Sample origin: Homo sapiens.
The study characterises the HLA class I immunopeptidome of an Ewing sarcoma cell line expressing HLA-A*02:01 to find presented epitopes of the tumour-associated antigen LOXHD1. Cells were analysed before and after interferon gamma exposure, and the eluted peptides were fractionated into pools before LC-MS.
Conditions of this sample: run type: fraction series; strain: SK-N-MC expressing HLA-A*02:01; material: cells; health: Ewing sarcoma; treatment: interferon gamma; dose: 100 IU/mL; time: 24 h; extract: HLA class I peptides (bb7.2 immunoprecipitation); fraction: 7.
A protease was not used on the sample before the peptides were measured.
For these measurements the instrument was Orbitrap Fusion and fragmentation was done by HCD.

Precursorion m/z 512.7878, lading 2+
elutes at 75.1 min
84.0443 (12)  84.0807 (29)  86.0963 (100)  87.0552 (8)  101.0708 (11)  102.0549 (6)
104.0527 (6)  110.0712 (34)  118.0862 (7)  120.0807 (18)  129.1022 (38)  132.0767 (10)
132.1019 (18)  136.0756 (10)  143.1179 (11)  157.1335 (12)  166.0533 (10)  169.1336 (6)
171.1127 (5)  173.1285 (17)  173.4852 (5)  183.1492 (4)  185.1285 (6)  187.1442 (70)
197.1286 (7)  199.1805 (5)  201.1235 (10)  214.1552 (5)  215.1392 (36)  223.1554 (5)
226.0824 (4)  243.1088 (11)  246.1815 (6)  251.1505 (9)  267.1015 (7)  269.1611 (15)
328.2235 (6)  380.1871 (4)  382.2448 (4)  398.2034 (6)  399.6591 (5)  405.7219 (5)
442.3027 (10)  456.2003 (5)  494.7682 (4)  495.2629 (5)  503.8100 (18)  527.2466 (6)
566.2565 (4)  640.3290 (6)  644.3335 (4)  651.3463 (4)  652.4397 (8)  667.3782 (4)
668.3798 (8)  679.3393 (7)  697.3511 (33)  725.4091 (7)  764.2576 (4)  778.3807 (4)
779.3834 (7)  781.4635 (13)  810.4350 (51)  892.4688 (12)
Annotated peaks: 84.0443 [imm(E-H2O)], 86.0963 [imm(L/I)], 102.0549 [imm(E)], 110.0712 [imm(H)], 132.1019 [y1], 143.1179 [int LG-CO], 171.1127 [int LG], 187.1442 [a2], 197.1286 [b2-H2O], 215.1392 [b2], 251.1505 [y2-H2O], 269.1611 [y2], 328.2235 [b3], 398.2034 [y3], 405.7219 [y7++], 527.2466 [y4], 640.3290 [y5], 679.3393 [y6-H2O], 697.3511 [y6], 810.4350 [y7]
Sequence: TLLGLEEHL
Estimated probability: 0.99
Calculated monoisotopic mass: 1023.5601 Da | Mass error: +1.0 ppm | Share of listed intensity explained: 54% | Organism: Homo sapiens | Order not shown by the fragments: T1-L2